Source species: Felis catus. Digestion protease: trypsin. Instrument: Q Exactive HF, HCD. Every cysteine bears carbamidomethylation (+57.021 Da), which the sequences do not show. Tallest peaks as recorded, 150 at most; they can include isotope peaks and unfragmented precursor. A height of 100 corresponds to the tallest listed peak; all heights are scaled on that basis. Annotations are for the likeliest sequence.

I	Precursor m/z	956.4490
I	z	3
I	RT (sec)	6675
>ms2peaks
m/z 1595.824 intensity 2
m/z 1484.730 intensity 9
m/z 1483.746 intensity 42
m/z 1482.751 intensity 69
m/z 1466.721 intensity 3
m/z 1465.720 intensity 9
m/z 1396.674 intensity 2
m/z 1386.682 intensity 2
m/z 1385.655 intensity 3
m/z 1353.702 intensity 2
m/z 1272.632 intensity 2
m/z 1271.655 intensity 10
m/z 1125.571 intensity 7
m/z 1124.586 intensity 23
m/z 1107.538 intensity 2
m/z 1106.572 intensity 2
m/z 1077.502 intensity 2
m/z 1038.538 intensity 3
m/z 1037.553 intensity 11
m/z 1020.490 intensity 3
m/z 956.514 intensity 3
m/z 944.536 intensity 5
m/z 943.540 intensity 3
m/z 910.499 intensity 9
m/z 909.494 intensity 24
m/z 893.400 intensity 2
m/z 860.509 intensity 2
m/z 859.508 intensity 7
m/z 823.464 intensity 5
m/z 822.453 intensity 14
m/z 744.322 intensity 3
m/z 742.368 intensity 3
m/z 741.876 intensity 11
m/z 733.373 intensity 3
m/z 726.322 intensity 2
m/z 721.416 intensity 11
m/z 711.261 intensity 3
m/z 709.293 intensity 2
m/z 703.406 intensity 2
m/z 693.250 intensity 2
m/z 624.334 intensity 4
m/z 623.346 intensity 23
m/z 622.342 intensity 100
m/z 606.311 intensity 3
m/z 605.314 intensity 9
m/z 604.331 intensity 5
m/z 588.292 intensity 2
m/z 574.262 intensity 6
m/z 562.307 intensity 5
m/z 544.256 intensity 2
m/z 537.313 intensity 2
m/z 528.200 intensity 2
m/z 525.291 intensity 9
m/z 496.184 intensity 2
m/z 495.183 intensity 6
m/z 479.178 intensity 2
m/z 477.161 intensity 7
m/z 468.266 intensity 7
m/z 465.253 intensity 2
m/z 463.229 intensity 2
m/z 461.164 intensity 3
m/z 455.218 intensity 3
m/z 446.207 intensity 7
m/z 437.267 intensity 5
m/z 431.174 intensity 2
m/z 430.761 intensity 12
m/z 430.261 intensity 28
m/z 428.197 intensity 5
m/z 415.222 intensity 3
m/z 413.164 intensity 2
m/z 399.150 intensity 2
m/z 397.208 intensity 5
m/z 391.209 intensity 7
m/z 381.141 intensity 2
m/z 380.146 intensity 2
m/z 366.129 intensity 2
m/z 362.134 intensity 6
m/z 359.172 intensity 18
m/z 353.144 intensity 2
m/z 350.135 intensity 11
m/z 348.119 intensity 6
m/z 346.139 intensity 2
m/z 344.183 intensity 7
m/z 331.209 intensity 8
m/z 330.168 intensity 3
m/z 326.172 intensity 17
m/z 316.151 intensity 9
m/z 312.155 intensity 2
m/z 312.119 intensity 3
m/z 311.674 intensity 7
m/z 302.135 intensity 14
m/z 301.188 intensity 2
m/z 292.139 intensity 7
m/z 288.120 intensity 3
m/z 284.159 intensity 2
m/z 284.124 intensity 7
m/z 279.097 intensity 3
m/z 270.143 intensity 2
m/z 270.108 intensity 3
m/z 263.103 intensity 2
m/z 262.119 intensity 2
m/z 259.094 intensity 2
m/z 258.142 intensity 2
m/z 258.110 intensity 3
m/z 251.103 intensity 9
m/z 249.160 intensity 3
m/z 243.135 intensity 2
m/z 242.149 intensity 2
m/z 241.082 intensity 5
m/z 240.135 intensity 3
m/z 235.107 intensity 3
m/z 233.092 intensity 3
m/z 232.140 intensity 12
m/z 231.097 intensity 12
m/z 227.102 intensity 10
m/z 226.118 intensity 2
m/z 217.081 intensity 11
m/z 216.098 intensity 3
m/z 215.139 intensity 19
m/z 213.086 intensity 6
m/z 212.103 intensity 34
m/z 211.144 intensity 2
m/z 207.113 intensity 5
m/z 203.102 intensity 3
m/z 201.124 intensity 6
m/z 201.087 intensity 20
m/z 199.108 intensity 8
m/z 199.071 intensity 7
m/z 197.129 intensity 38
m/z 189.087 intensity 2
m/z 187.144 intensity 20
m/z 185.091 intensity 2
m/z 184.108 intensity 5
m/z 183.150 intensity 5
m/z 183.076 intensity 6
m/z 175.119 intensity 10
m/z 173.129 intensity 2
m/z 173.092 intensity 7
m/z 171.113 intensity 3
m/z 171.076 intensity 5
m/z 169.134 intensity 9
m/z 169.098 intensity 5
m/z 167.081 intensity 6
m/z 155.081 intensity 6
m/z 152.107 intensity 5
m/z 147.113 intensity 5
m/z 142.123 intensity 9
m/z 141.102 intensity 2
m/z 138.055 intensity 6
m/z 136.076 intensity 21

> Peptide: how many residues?
The peptide has 26 residues.

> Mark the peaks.
175.119 y1 | 232.140 y2 | 331.209 y3 | 468.266 y4 | 525.291 y5 | 622.342 y6 | 311.674 y6++ | 721.416 y7 | 822.453 y8 | 909.494 y9 | 1037.553 y10 | 1124.586 y11 | 1271.655 y12 | 1482.751 y14 | 741.876 y14++ | 1595.824 y15 | 215.139 b2 | 344.183 b3 | 415.222 b4 | 544.256 b5 | 893.400 b8 | 605.314 y6-NH3 | 1106.572 y11-H2O | 1465.720 y14-NH3 | 733.373 y14-NH3++ | 197.129 b2-H2O | 326.172 b3-H2O | 397.208 b4-H2O | 187.144 a2 | 155.081 PG internal | 171.076 ST-H2O internal | 173.092 EA-CO internal | 173.129 TV-CO internal | 183.076 EA-H2O internal | 183.150 IP-CO internal | 184.108 PN-CO internal | 189.087 ST internal | 199.071 ES-H2O internal | 201.087 EA internal | 201.124 TV internal | 203.102 TE-CO internal | 207.113 SF-CO internal | 211.144 IP internal | 212.103 PN internal | 213.086 TE-H2O internal | 216.098 SQ internal | 217.081 ES internal | 231.097 TE internal | 233.092 YS-H2O internal | 235.107 SF internal | 243.135 EI internal | 251.103 YS internal | 262.119 NF internal | 263.103 FD internal | 270.108 AES-H2O internal | 279.097 DY internal | 284.124 TEA-H2O internal | 288.120 AES internal | 292.139 PGH internal | 302.135 TEA internal | 312.155 SEI-H2O internal | 330.168 SEI internal | 348.119 DYS-H2O internal | 350.135 SFD internal | 359.172 PNF internal | 362.134 YSE-H2O internal | 366.129 DYS internal | 380.146 YSE internal | 391.209 VPGH internal | 446.207 PNFS internal | 479.178 ESFD internal | 574.262 PNFSQ internal | 136.076 Imm-Y | 623.346 y6 13C | 823.464 y8 13C | 910.499 y9 13C | 1466.721 y14-NH3 13C | 1483.746 y14 13C

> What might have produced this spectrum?
LTEAESFDYSEIPNFSQSTVPGHVGR (prob. 99%)

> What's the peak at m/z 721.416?
You are looking at y7 at m/z 721.416, which corresponds to the last 7 residues (VPGHVGR), charge 1+.

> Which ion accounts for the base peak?
The signal at m/z 622.342 corresponds to y6, namely the last 6 residues (PGHVGR), charge 1+.

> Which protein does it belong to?
Purine nucleoside phosphorylase (PNP, A0ABI7XWD4), residues 56 to 81.

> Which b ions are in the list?
b2, b3, b4, b5 and b8.